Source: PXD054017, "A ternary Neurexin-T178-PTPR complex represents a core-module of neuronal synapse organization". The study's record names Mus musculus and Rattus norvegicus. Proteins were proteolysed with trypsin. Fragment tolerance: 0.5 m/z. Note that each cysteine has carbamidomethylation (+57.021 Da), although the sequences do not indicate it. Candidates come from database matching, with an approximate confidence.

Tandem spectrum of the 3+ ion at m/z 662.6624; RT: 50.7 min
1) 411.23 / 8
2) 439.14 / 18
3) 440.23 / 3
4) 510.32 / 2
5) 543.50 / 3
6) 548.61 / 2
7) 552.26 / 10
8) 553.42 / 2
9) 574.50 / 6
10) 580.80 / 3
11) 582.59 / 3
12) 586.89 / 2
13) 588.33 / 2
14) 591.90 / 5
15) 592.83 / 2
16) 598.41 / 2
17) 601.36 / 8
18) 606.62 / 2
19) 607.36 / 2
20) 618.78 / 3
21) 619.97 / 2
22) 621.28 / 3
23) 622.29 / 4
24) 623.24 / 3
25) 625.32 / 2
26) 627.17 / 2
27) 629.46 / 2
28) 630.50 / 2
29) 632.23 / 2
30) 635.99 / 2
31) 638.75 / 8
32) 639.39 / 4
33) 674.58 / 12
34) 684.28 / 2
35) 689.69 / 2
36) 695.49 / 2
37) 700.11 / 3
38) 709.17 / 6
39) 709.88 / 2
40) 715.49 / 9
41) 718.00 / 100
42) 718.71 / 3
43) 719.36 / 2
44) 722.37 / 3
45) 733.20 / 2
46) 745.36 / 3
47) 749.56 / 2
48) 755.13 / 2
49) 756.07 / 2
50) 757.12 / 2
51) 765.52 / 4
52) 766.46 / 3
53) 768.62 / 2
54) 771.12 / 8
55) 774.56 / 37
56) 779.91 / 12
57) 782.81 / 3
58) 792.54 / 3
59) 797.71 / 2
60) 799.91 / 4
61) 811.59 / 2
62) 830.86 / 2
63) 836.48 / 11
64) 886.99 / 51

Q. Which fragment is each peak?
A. 674.58 is y11^2 | 718.00 is y12^2 +S | 774.56 is y13^2 +L | 439.14 is b4 | 552.26 is b5 +L | 639.39 is b6 +S | 411.23 is b8-H2O^2 or a4 | 440.23 is b4 isotope | 553.42 is b5 isotope

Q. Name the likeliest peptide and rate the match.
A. [Gln->pyro-Glu]-QVDLLSAEQM[Oxidation]RQNAEVR (confidence 99%)